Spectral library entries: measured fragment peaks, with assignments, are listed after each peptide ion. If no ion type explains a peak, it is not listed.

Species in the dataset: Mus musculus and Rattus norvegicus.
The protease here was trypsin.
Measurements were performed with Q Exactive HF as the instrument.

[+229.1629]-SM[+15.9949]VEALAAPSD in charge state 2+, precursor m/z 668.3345
m=157.10 i=25 internal PS-CO
m=185.09 i=33 internal PS
m=221.08 i=26 y2
m=230.17 i=63 intact tag
m=289.21 i=8 a1
m=317.20 i=24 b1
m=318.13 i=100 y3
m=389.16 i=14 y4
m=400.24 i=19 b2-CH4SO
m=464.23 i=18 b2
m=499.30 i=15 b3-CH4SO
m=535.31 i=8 a3
m=563.30 i=10 b3
m=628.35 i=50 b4-CH4SO
m=692.34 i=26 b4
m=699.38 i=30 b5-CH4SO
m=763.38 i=66 b5
m=812.47 i=22 b6-CH4SO
m=876.47 i=31 b6
m=883.50 i=31 b7-CH4SO
m=947.50 i=57 b7
m=954.54 i=21 b8-CH4SO
m=1018.54 i=38 b8
Assignment confidence: high, 99%

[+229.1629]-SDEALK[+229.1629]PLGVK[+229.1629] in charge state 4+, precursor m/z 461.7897
m=183.15 i=18 internal PL-CO
m=211.14 i=7 internal PL
m=230.17 i=100 intact tag
m=268.16 i=6 internal PLG
m=317.20 i=5 b1
m=371.75 i=9 y5²⁺
m=376.27 i=38 y1
m=432.23 i=35 b2
m=471.35 i=5 internal LK[+229.1629]
m=475.34 i=13 y2
m=532.36 i=48 y3
m=533.27 i=12 a3
m=542.82 i=3 b6-H2O²⁺
m=550.38 i=9 y6²⁺
m=551.83 i=65 b6²⁺
m=561.27 i=38 b3
m=604.31 i=8 a4
m=614.29 i=3 b4-H2O
m=632.30 i=43 b4
m=645.45 i=14 y4
m=685.41 i=4 b9²⁺
m=742.50 i=19 y5
m=745.39 i=4 b5
Assignment confidence: high, 99%